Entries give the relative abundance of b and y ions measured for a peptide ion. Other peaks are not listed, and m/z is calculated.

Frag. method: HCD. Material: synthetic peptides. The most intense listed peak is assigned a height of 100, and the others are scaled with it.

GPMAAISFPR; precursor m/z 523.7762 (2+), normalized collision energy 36
• (155.081) 66 b2
• (175.119) 13 y1
• (272.172) 17 y2
• (286.122) 17 b3
• (357.159) 11 b4
• (419.240) 9 y3
• (428.196) 7 b5
• (506.272) 55 y4
• (619.356) 61 y5
• (690.393) 93 y6
• (761.430) 100 y7
• (892.471) 55 y8

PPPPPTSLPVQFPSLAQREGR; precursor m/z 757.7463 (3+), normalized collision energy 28
• (175.119) 3 y1
• (195.113) 30 b2
• (232.140) 9 y2
• (292.166) 1 b3
• (361.183) 1 y3
• (507.278) 3 y9++
• (580.812) 2 y10++
• (644.841) 2 y11++
• (645.343) 2 y5
• (674.351) 1 b7
• (694.376) 2 y12++
• (716.380) 1 y6
• (742.902) 26 y13++
• (787.435) 3 b8
• (799.444) 3 y14++
• (842.960) 8 y15++
• (893.484) 6 y16++
• (916.496) 1 y8
• (942.010) 52 y17++
• (983.556) 1 b10
• (990.537) 59 y18++
• (1013.549) 3 y9
• (1020.549) 4 b19++
• (1039.063) 100 y19++
• (1087.589) 10 y20++
• (1160.617) 1 y10
• (1258.683) 1 b12

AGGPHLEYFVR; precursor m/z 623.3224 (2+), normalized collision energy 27
• (129.066) 2 b2
• (175.119) 36 y1
• (186.087) 2 b3
• (274.187) 6 y2
• (283.140) 4 b4
• (420.199) 34 b5
• (421.256) 11 y3
• (482.256) 33 y7++
• (486.732) 2 b9++
• (530.782) 76 y8++
• (533.283) 37 b6
• (559.293) 100 y9++
• (584.319) 36 y4
• (587.804) 64 y10++
• (662.326) 24 b7
• (713.362) 74 y5
• (825.389) 11 b8
• (826.446) 66 y6
• (963.505) 20 y7
• (972.457) 18 b9
• (1060.557) 3 y8
• (1071.526) 20 b10

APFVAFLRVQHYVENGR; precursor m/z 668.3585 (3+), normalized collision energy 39
• (169.097) 68 b2
• (175.119) 100 y1
• (232.140) 26 y2
• (316.166) 37 b3
• (346.183) 30 y3
• (415.234) 6 b4
• (475.226) 13 y4
• (551.275) 6 y9++
• (574.294) 21 y5
• (629.326) 13 y10++
• (685.868) 13 y11++
• (737.358) 24 y6
• (759.402) 45 y12++
• (794.921) 94 y13++
• (844.455) 89 y14++
• (874.417) 30 y7
• (917.989) 72 y15++
• (966.516) 9 y16++
• (1001.593) 6 b9
• (1002.475) 10 y8
• (1101.544) 24 y9

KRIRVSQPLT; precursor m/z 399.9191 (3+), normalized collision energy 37
• (120.066) 13 y1
• (233.150) 1 y2
• (277.698) 3 b4++
• (285.203) 1 b2
• (327.232) 1 b5++
• (370.748) 18 b6++
• (398.287) 1 b3
• (434.777) 100 b7++
• (483.304) 11 b8++
• (539.846) 2 b9++
• (554.389) 1 b4
• (740.489) 2 b6
• (868.548) 1 b7
• (965.600) 1 b8

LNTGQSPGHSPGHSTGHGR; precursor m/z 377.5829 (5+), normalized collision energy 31
• (175.119) 19 y1
• (228.134) 22 b2
• (232.140) 35 y2
• (307.654) 17 y6++
• (369.199) 21 y3
• (376.183) 36 y7++
• (377.180) 25 y11+++
• (404.694) 25 y8++
• (426.221) 44 y4
• (428.538) 35 y13+++
• (453.213) 36 b14+++
• (453.220) 36 y9++
• (496.736) 39 y10++
• (527.268) 63 y5
• (565.266) 18 y11++
• (593.777) 20 y12++
• (614.300) 100 y6
• (642.303) 30 y13++
• (905.434) 49 y9
• (992.466) 25 y10

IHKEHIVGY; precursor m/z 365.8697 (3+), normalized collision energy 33
• (182.081) 100 y1
• (239.103) 24 y2
• (251.150) 64 b2
• (323.177) 56 b5++
• (379.245) 5 b3
• (379.719) 16 b6++
• (451.255) 2 y4
• (457.764) 2 b8++
• (508.288) 25 b4
• (645.347) 26 b5
• (758.431) 2 b6

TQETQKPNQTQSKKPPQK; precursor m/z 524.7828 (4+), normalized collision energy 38
• (147.113) 13 y1
• (230.114) 59 b2
• (372.224) 12 y3
• (469.277) 100 y4
• (503.623) 8 y13+++
• (597.372) 15 y5
• (623.006) 15 y16+++
• (690.883) 83 y12++
• (754.931) 15 y13++
• (812.499) 18 y7
• (1041.605) 9 y9

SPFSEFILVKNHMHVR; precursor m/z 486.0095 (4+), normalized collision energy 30
• (175.119) 16 y1
• (185.092) 21 b2
• (206.127) 4 y3++
• (271.647) 7 y4++
• (274.187) 4 y2
• (332.160) 10 b3
• (340.176) 3 y5++
• (378.550) 6 y9+++
• (397.198) 14 y6++
• (411.246) 28 y3
• (416.245) 3 y10+++
• (461.245) 45 y7++
• (465.268) 4 y11+++
• (508.282) 4 y12+++
• (510.780) 75 y8++
• (537.293) 24 y13+++
• (542.287) 20 y4
• (548.235) 10 b5
• (567.322) 100 y9++
• (586.315) 23 y14+++
• (618.666) 2 y15+++
• (623.864) 34 y10++
• (679.346) 16 y5
• (695.304) 16 b6
• (697.398) 40 y11++
• (700.372) 3 b12++
• (761.919) 16 y12++
• (793.389) 26 y6
• (805.435) 37 y13++
• (808.388) 4 b7
• (878.969) 2 y14++
• (921.472) 19 b8
• (921.484) 19 y7
• (1020.540) 6 b9
• (1020.552) 6 y8

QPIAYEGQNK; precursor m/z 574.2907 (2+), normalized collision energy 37
• (147.113) 30 y1
• (226.119) 48 b2
• (261.156) 86 y2
• (339.203) 6 b3
• (369.674) 2 y6++
• (389.214) 9 y3
• (446.236) 100 y4
• (510.261) 3 y9++
• (575.278) 75 y5
• (738.342) 85 y6
• (809.379) 75 y7
• (887.426) 3 b8
• (922.463) 29 y8
• (1001.469) 4 b9
• (1019.516) 3 y9

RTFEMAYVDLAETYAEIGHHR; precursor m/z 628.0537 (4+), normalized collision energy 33
• (175.119) 28 y1
• (312.178) 13 y2
• (368.676) 5 b6++
• (410.215) 7 y7++
• (449.237) 9 y3
• (491.746) 6 y8++
• (506.258) 33 y4
• (534.267) 34 b4
• (542.270) 17 y9++
• (606.791) 21 y10++
• (619.342) 33 y5
• (642.310) 43 y11++
• (665.308) 37 b5
• (698.852) 22 y12++
• (736.345) 100 b6
• (748.385) 21 y6
• (756.365) 53 y13++
• (805.900) 23 y14++
• (819.422) 41 y7
• (899.408) 71 b7
• (982.485) 22 y8
• (1083.533) 22 y9
• (1113.503) 20 b9
• (1212.576) 10 y10

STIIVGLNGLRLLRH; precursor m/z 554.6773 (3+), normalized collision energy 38
• (156.077) 24 y1
• (189.087) 20 b2
• (302.171) 18 b3
• (312.178) 2 y2
• (415.255) 6 b4
• (425.262) 2 y3
• (432.780) 2 y7++
• (489.801) 4 y8++
• (538.346) 4 y4
• (546.343) 5 y9++
• (574.854) 62 y10++
• (624.388) 100 y11++
• (680.930) 72 y12++
• (737.472) 26 y13++
• (978.596) 1 y8